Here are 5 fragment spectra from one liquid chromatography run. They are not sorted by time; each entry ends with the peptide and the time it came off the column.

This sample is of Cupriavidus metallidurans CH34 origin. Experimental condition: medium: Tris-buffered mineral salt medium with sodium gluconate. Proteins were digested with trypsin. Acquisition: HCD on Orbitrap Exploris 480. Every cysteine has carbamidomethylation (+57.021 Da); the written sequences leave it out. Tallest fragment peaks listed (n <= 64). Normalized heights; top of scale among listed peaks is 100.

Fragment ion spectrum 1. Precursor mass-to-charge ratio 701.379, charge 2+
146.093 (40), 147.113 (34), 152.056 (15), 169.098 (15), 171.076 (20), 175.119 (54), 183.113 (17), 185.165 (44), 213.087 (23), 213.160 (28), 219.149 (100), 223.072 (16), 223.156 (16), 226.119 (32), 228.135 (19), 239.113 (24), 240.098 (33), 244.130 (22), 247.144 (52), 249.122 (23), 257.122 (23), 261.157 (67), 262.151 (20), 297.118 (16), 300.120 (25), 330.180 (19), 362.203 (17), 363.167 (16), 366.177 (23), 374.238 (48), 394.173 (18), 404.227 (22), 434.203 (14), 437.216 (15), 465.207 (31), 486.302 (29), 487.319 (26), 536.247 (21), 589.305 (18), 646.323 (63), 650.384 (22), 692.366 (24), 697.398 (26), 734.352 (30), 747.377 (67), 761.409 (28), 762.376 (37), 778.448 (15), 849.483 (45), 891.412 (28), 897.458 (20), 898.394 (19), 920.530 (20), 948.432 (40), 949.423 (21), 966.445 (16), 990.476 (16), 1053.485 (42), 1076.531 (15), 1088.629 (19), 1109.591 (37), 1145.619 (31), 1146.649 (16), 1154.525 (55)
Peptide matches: {"QQGPAAAQYIINK": "99%"}
Peak labels:
y1+: 147.113
y2+: 261.157
y3+: 374.238
y4+: 487.319
y5+: 650.384
y6+: 778.448
y7+: 849.483
y8+: 920.530
y10+: 1088.629
y11+: 1145.619
b2+: 257.122
y2-NH3+: 244.130
y6-NH3+: 761.409
b2-H2O+: 239.113
b2-NH3+: 240.098
b3-NH3+: 297.118
b4-NH3+: 394.173
b5-NH3+: 465.207
b6-NH3+: 536.247
b8-H2O+: 734.352
b9-NH3+: 898.394
parent-H2O++: 692.366
int. GPA: 226.119
int. AQY: 363.167
int. AAQY: 434.203
tR = 55.1 min

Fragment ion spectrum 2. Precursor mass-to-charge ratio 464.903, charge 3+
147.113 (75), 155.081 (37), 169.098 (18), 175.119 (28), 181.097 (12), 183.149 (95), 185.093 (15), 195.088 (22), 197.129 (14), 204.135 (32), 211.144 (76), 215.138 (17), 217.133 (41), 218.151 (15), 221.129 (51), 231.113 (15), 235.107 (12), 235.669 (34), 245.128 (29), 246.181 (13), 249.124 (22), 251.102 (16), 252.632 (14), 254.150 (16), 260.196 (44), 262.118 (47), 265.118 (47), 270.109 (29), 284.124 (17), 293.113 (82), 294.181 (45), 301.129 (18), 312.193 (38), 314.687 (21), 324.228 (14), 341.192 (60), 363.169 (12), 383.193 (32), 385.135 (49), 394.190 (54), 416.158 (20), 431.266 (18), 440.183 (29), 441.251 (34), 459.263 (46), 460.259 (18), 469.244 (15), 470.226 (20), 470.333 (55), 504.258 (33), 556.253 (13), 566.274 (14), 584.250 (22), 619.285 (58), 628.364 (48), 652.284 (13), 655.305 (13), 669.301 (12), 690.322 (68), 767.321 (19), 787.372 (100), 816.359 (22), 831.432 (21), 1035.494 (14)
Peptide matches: {"FPLTFPADYHGK": "99%"}
Peak labels:
y1+: 147.113
y2+: 204.135
y3+: 341.192
y4+: 504.258
y4++: 252.632
y5+: 619.285
y6+: 690.322
y7+: 787.372
y7++: 394.190
y9+: 1035.494
b2+: 245.128
b4+: 459.263
y10-NH3++: 566.274
b4-H2O+: 441.251
a2+: 217.133
a4+: 431.266
int. PAD: 284.124
int. PLT-H2O: 294.181
int. PLT: 312.193
int. DYH: 416.158
int. PADYH: 584.250
tR = 85.7 min

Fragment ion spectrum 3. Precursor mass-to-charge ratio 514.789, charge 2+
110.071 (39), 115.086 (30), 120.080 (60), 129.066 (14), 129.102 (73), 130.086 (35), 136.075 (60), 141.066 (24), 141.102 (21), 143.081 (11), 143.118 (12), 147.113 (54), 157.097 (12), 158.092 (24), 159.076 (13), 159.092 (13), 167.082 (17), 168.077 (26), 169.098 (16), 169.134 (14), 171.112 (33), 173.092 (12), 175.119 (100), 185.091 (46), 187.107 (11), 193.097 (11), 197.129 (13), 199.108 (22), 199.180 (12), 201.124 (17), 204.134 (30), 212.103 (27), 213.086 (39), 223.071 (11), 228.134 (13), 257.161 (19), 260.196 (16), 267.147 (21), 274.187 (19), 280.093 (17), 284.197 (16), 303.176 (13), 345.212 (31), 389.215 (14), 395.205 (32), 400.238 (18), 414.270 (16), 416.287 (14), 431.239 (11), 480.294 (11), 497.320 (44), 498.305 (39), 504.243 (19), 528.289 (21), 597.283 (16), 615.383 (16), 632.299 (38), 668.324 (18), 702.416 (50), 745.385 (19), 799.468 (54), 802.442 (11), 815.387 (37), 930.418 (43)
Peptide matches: {"GTAPSVLEVR": "90%"}
Peak labels:
y1+: 175.119
y2+: 274.187
y5+: 615.383
y6+: 702.416
y7+: 799.468
y7++: 400.238
b2+: 159.076
y1-NH3+: 158.092
y2-NH3+: 257.161
y4-H2O+: 498.305
b2-H2O+: 141.066
b3-H2O+: 212.103
tR = 52.4 min

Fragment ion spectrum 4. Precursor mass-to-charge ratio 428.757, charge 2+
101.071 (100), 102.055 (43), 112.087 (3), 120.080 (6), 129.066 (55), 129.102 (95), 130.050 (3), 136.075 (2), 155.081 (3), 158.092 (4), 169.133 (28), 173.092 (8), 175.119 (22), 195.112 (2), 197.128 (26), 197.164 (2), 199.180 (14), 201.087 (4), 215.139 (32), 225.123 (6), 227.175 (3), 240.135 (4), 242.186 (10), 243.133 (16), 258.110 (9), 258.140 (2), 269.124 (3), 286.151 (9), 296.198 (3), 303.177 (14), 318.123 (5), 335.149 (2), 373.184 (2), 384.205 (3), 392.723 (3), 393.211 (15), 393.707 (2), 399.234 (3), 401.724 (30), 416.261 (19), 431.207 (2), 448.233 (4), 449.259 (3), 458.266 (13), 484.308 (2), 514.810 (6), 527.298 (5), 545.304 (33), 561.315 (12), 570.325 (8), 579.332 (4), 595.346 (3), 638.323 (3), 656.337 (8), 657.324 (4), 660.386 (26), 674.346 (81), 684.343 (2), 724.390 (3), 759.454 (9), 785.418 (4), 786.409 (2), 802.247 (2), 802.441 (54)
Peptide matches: {"PVVLICR": "99%"}
Peak labels:
y1+: 175.119
y2+: 335.149
y3+: 448.233
y4+: 561.315
y5+: 660.386
y6+: 759.454
b2+: 197.128
b3+: 296.198
y1-NH3+: 158.092
y2-NH3+: 318.123
y3-NH3+: 431.207
a2+: 169.133
imm(R-NH3): 112.087
tR = 51.5 min

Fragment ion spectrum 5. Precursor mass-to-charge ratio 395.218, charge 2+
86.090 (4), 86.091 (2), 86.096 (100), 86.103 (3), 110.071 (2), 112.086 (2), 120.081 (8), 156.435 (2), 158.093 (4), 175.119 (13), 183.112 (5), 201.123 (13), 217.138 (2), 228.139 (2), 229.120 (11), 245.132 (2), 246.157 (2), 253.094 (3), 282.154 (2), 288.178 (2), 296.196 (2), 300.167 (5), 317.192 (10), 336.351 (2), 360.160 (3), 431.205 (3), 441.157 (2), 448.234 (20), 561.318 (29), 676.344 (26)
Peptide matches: {"IDIMAAR": "99%"}
Peak labels:
y1+: 175.119
y2+: 246.157
y3+: 317.192
y4+: 448.234
y5+: 561.318
y6+: 676.344
b2+: 229.120
y1-NH3+: 158.093
y3-NH3+: 300.167
y4-NH3+: 431.205
a2+: 201.123
int. IM-CO: 217.138
int. IM: 245.132
int. DIM: 360.160
imm(L/I): 86.096
imm(R-NH3): 112.086
tR = 85.8 min